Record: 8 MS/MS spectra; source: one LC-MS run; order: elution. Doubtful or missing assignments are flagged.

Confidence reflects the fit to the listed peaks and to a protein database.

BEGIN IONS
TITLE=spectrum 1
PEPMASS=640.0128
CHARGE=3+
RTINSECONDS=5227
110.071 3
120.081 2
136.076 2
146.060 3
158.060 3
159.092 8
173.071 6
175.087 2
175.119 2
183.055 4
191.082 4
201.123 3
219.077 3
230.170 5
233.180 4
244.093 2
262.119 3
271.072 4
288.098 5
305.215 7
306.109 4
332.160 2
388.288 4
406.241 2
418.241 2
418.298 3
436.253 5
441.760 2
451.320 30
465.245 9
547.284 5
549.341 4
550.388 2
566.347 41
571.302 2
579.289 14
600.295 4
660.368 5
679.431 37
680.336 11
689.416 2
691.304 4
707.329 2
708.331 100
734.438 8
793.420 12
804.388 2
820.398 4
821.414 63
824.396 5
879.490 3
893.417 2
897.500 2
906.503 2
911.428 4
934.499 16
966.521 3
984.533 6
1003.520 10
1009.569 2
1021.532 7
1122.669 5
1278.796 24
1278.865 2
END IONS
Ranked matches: {"(+304.21)-C(+57.02)NEIISW(+31.99)LDK(+304.21)": "strong"}
Modifications: a TMTpro tag on the N-terminus, carbamidomethylation on C1, dioxidation on W7 and a TMTpro tag on K10
Annotation: 451.32 -> y_1, 566.35 -> y_2, 679.43 -> y_3, 897.50 -> y_4, 984.53 -> y_5, 465.25 -> b_1, 579.29 -> b_2, 708.33 -> b_3, 821.41 -> b_4, 934.50 -> b_5, 1021.53 -> b_6, 879.49 -> y_4-H2O, 966.52 -> y_5-H2O, 691.30 -> b_3-NH3, 804.39 -> b_4-NH3, 1003.52 -> b_6-H2O, 680.34 -> a_3, 793.42 -> a_4, 906.50 -> a_5, 201.12 -> IS internal, 244.09 -> NE internal, 288.10 -> SW(+31.99)-H2O internal, 306.11 -> SW(+31.99) internal, 332.16 -> W(+31.99)L internal, 159.09 -> imm(W), 305.22 -> whole tag

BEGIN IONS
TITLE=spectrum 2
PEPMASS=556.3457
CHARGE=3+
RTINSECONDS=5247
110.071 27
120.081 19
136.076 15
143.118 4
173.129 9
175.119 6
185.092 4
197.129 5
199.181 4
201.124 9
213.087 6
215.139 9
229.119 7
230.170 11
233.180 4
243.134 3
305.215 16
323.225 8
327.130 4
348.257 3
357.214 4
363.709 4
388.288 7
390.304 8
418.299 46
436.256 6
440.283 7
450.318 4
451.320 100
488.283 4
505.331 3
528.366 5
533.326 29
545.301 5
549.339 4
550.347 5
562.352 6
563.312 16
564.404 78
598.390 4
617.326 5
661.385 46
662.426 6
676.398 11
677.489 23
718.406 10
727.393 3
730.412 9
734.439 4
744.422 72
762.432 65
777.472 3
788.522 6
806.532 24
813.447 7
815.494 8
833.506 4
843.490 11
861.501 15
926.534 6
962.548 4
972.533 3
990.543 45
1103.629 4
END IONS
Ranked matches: {"(+304.21)-IN(+0.98)QTVEILK(+304.21)": "very strong"}
Modifications: a TMTpro tag on the N-terminus, deamidation on N2 and a TMTpro tag on K9
Annotation: 451.32 -> y_1, 564.40 -> y_2, 677.49 -> y_3, 806.53 -> y_4, 418.30 -> b_1, 533.33 -> b_2, 661.39 -> b_3, 762.43 -> b_4, 861.50 -> b_5, 990.54 -> b_6, 1103.63 -> b_7, 788.52 -> y_4-H2O, 744.42 -> b_4-H2O, 843.49 -> b_5-H2O, 972.53 -> b_6-H2O, 390.30 -> a_1, 505.33 -> a_2, 734.44 -> a_4, 833.51 -> a_5, 962.55 -> a_6, 550.35 -> precursor-H2O+++, 173.13 -> TV-CO internal, 201.12 -> TV internal, 215.14 -> EI-CO internal, 229.12 -> VE internal, 243.13 -> EI internal, 305.22 -> whole tag

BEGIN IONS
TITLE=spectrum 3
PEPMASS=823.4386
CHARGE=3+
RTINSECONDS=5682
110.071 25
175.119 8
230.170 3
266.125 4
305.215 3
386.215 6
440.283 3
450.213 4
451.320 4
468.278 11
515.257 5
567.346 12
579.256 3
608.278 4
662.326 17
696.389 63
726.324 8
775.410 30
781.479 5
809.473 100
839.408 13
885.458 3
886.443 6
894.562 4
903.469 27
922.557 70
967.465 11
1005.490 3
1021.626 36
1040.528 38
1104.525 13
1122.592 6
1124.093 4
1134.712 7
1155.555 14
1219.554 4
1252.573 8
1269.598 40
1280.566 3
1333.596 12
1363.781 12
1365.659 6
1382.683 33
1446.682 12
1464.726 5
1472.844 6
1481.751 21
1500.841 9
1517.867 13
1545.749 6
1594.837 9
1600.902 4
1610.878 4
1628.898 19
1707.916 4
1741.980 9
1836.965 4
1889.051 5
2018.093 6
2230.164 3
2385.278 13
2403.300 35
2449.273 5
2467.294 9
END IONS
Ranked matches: {"(+304.21)-YVELIVINDHQLFEQM(+15.99)R isolated at M+1": "very strong"}
Modifications: a TMTpro tag on the N-terminus and oxidation on M16
Annotation: 175.12 -> y_1, 450.21 -> y_3, 579.26 -> y_4, 726.32 -> y_5, 839.41 -> y_6, 967.47 -> y_7, 1104.53 -> y_8, 1219.55 -> y_9, 1333.60 -> y_10, 1446.68 -> y_11, 1545.75 -> y_12, 468.28 -> b_1, 567.35 -> b_2, 696.39 -> b_3, 809.47 -> b_4, 922.56 -> b_5, 1021.63 -> b_6, 1134.71 -> b_7, 1363.78 -> b_9, 1500.84 -> b_10, 1628.90 -> b_11, 1741.98 -> b_12, 1889.05 -> b_13, 2018.09 -> b_14, 386.22 -> y_3-CH4SO, 515.26 -> y_4-CH4SO, 662.33 -> y_5-CH4SO, 775.41 -> y_6-CH4SO, 903.47 -> y_7-CH4SO, 1040.53 -> y_8-CH4SO, 1155.56 -> y_9-CH4SO, 1269.60 -> y_10-CH4SO, 1382.68 -> y_11-CH4SO, 1481.75 -> y_12-CH4SO, 1594.84 -> y_13-CH4SO, 1707.92 -> y_14-CH4SO, 1836.97 -> y_15-CH4SO, 1610.88 -> b_11-H2O, 440.28 -> a_1, 781.48 -> a_4, 894.56 -> a_5, 1472.84 -> a_10, 1600.90 -> a_11, 2467.29 -> precursor, 266.13 -> HQ internal, 110.07 -> imm(H), 305.22 -> whole tag

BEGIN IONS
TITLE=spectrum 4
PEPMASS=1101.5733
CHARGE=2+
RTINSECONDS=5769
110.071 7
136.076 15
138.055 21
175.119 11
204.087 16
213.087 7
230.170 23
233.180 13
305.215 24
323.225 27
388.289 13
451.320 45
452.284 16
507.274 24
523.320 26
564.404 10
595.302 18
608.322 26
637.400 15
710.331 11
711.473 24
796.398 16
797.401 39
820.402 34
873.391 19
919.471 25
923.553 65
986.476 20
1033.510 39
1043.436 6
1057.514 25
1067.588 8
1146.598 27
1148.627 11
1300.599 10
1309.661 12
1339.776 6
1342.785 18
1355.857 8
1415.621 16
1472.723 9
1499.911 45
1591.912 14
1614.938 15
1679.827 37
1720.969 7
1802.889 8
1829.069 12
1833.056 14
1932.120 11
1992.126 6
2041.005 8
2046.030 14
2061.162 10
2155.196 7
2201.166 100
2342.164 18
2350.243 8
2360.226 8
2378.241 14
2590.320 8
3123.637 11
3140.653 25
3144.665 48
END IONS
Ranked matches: {"(+304.21)-FAPPDTSDMEAVWK(+304.21)": "moderate"}
Annotation: 451.32 -> y_1, 637.40 -> y_2, 1067.59 -> y_6, 1679.83 -> y_12, 452.28 -> b_1, 523.32 -> b_2, 305.22 -> whole tag

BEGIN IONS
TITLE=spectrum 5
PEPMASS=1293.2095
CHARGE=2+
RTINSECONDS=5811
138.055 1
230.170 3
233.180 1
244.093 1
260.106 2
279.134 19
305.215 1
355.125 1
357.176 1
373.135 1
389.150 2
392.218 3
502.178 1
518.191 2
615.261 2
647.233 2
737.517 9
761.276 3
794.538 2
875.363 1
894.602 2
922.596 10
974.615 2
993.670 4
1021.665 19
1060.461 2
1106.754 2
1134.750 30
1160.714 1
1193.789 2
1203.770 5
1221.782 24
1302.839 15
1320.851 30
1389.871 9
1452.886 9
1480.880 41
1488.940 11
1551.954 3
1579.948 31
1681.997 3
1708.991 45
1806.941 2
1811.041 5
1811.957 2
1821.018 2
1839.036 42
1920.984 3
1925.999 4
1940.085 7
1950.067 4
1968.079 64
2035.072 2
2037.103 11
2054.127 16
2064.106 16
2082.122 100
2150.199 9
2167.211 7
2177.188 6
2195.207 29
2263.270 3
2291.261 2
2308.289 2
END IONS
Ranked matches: {"(+304.21)-K(+304.21)GQVLSVC(+57.02)VEEENIIPY": "very strong"}
Modifications: a TMTpro tag on the N-terminus, a TMTpro tag on K1 and carbamidomethylation on C8
Annotation: 279.13 -> y_2, 392.22 -> y_3, 737.52 -> b_1, 794.54 -> b_2, 922.60 -> b_3, 1021.67 -> b_4, 1134.75 -> b_5, 1221.78 -> b_6, 1320.85 -> b_7, 1480.88 -> b_8, 1579.95 -> b_9, 1708.99 -> b_10, 1203.77 -> b_6-H2O, 1302.84 -> b_7-H2O, 1821.02 -> b_11-NH3, 1950.07 -> b_12-NH3, 2064.11 -> b_13-NH3, 2177.19 -> b_14-NH3, 894.60 -> a_3, 993.67 -> a_4, 1106.75 -> a_5, 1193.79 -> a_6, 1452.89 -> a_8, 1551.95 -> a_9, 244.09 -> EN internal, 260.11 -> VC(+57.02) internal, 355.13 -> EEN-H2O internal, 357.18 -> ENI internal, 373.14 -> EEN internal, 389.15 -> C(+57.02)VE internal, 502.18 -> EEEN internal, 518.19 -> C(+57.02)VEE internal, 305.22 -> whole tag

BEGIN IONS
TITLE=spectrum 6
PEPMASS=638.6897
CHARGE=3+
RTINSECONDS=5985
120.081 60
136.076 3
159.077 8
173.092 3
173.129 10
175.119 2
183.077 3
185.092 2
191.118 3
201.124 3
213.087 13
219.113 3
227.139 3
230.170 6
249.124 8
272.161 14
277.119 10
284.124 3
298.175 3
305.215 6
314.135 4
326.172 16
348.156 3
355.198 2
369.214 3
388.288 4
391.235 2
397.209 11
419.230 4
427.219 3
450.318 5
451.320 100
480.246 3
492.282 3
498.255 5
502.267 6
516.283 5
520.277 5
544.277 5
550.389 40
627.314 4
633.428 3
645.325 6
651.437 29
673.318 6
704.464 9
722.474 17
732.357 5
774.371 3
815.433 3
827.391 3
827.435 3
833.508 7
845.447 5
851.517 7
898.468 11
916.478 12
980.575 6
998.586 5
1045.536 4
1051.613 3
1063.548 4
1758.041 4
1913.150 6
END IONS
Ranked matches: {"TGLFTPDLAFEATVK(+304.21)": "very strong"}
Modifications: a TMTpro tag on K15
Annotation: 451.32 -> y_1, 550.39 -> y_2, 651.44 -> y_3, 722.47 -> y_4, 851.52 -> y_5, 998.59 -> y_6, 159.08 -> b_2, 272.16 -> b_3, 419.23 -> b_4, 520.28 -> b_5, 732.36 -> b_7, 845.45 -> b_8, 916.48 -> b_9, 1063.55 -> b_10, 633.43 -> y_3-H2O, 704.46 -> y_4-H2O, 833.51 -> y_5-H2O, 980.58 -> y_6-H2O, 1051.61 -> y_7-H2O, 502.27 -> b_5-H2O, 827.44 -> b_8-H2O, 898.47 -> b_9-H2O, 1045.54 -> b_10-H2O, 391.24 -> a_4, 492.28 -> a_5, 173.09 -> AT internal, 173.13 -> TV-CO internal, 185.09 -> PD-CO internal, 191.12 -> AF-CO internal, 201.12 -> TV internal, 213.09 -> PD internal, 219.11 -> AF internal, 249.12 -> FT internal, 277.12 -> FE internal, 314.14 -> TPD internal, 326.17 -> PDL internal, 348.16 -> AFE internal, 397.21 -> PDLA internal, 427.22 -> TPDL internal, 544.28 -> PDLAF internal, 673.32 -> PDLAFE internal, 120.08 -> imm(F), 305.22 -> whole tag

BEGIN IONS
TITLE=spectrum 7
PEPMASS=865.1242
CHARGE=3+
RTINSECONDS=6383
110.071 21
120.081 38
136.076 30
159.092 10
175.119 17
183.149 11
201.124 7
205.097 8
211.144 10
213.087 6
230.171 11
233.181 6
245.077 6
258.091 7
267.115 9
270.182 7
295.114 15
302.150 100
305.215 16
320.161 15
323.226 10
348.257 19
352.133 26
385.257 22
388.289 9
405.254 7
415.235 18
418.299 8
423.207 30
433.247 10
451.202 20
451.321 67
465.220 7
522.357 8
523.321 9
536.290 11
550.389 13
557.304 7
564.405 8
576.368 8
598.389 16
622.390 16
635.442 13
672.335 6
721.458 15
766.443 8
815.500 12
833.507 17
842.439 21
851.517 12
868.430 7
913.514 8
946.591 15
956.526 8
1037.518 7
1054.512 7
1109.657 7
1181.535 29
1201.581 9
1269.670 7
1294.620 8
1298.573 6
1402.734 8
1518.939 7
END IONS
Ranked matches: {"(+304.21)-TLGLGSLYGEN(+0.98)DLLGLDGDPLR": "strong"}
Modifications: a TMTpro tag on the N-terminus and deamidation on N11
Annotation: 175.12 -> y_1, 385.26 -> y_3, 557.30 -> y_5, 672.34 -> y_6, 842.44 -> y_8, 576.37 -> b_3, 833.51 -> b_6, 946.59 -> b_7, 1109.66 -> b_8, 815.50 -> b_6-H2O, 136.08 -> imm(Y), 305.22 -> whole tag

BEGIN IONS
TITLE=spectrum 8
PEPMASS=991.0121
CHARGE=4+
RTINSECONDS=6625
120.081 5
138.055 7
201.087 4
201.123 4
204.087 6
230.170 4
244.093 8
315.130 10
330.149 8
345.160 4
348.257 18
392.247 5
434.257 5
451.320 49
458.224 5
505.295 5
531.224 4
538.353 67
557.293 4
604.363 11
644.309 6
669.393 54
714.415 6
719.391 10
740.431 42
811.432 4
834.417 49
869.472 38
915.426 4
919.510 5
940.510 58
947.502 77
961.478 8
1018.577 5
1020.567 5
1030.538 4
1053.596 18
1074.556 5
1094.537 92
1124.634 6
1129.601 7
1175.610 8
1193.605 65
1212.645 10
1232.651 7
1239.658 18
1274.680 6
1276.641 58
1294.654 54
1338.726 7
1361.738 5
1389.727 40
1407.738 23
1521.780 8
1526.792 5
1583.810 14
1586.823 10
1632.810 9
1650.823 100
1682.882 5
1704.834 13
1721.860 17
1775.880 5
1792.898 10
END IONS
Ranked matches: {"(+304.21)-EAVDDIM(+15.99)VTLNEAASEVGLVGGMVDAIAEAMSK(+304.21) isolated at M+1": "very strong"}
Modifications: a TMTpro tag on the N-terminus, oxidation on M7 and a TMTpro tag on K33
Annotation: 451.32 -> y_1, 538.35 -> y_2, 669.39 -> y_3, 740.43 -> y_4, 869.47 -> y_5, 940.51 -> y_6, 1053.60 -> y_7, 1124.63 -> y_8, 1239.66 -> y_9, 1338.73 -> y_10, 1526.79 -> y_12, 1583.81 -> y_13, 1682.88 -> y_14, 434.26 -> b_1, 505.30 -> b_2, 604.36 -> b_3, 719.39 -> b_4, 834.42 -> b_5, 947.50 -> b_6, 1094.54 -> b_7, 1193.61 -> b_8, 1294.65 -> b_9, 1407.74 -> b_10, 1521.78 -> b_11, 1650.82 -> b_12, 1721.86 -> b_13, 1792.90 -> b_14, 1030.54 -> b_7-CH4SO, 1129.60 -> b_8-CH4SO, 1276.64 -> b_9-H2O, 1389.73 -> b_10-H2O, 1586.82 -> b_12-CH4SO, 1632.81 -> b_12-H2O, 1704.83 -> b_13-NH3, 1775.88 -> b_14-NH3, 919.51 -> a_6, 201.09 -> EA internal, 201.12 -> VT internal, 244.09 -> NE internal, 315.13 -> NEA internal, 345.16 -> VGGM internal, 458.22 -> TLNE internal

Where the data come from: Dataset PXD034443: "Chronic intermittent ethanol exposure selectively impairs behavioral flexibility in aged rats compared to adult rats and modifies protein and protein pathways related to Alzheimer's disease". Species of origin: Rattus norvegicus. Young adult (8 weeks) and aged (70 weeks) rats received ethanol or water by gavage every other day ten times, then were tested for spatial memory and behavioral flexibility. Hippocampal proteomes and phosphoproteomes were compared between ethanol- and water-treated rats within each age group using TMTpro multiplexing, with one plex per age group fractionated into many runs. Sample conditions: material: hippocampus; time: young adult (8 weeks old at start); tmt mix: ethanol gavage and water gavage rats; fraction: 3. Digestion: trypsin. Recorded on Q Exactive HF.